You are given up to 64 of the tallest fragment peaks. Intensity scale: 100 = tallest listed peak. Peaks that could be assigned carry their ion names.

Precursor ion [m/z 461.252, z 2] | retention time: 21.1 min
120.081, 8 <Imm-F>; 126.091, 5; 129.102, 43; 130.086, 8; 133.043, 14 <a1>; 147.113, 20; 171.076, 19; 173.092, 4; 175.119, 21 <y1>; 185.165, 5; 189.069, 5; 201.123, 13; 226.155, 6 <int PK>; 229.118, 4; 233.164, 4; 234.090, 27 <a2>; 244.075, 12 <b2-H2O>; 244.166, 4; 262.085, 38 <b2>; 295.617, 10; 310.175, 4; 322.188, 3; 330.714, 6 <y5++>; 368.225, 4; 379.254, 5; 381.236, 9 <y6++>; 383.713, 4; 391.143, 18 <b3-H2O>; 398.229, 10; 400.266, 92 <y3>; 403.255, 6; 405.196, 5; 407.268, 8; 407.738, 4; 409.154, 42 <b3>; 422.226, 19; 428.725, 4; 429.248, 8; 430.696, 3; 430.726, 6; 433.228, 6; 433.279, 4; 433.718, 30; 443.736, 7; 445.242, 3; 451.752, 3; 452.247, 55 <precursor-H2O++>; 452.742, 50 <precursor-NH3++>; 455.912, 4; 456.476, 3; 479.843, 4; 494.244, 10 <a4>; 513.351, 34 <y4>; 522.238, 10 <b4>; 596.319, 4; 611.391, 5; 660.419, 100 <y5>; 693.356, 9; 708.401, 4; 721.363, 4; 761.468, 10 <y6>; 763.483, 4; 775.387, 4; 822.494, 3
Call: C[+57.0215]TFIPKR (prob. 95%)
Cleavages seen: 5 of 6
Measured neutral mass: 920.489 Da

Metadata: The sample: run type: standard. The experiment used HCD for fragmentation. Sample: chemically synthesised peptides.